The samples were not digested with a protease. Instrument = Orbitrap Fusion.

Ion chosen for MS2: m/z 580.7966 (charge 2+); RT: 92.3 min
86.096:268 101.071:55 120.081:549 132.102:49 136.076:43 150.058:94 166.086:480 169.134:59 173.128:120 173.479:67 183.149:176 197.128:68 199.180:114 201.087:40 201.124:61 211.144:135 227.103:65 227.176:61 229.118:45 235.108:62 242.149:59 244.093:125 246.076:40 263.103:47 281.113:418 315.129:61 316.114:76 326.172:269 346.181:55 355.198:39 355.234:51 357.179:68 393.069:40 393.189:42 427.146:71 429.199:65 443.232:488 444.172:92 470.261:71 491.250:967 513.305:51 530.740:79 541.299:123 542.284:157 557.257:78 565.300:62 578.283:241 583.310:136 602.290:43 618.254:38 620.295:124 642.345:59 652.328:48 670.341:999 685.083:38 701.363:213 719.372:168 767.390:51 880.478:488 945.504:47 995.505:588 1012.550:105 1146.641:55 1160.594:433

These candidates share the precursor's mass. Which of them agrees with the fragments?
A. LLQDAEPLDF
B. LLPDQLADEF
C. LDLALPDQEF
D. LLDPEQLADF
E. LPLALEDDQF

Candidate A.

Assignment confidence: 0.99
Fragment assignments: y1 at 166.086 | y2 at 281.113 | y4 at 491.250 | y5 at 620.295 | b2 at 227.176 | b3 at 355.234 | b4 at 470.261 | b5 at 541.299 | b6 at 670.341 | b7 at 767.390 | b8 at 880.478 | b9 at 995.505 | y2-H2O at 263.103 | b6-H2O at 652.328 | a2 at 199.180 | a5 at 513.305 | a6 at 642.345 | int. PL-CO at 183.149 | int. AE at 201.087 | int. PL at 211.144 | int. EP at 227.103 | int. LD at 229.118 | int. LQ at 242.149 | int. QD at 244.093 | int. QDA at 315.129 | int. DAE at 316.114 | int. PLD at 326.172 | int. LQD at 357.179 | int. QDAE at 444.172 | imm(L/I) at 86.096 | imm(Q) at 101.071 | imm(F) at 120.081
Further peaks fit a co-eluting peptide: SLFQGSVPPVM [z=2] - y1 at 150.058 | b2 at 201.124 | y3 at 346.181 | y4 at 443.232 | b7 at 719.372 | b10 at 1012.550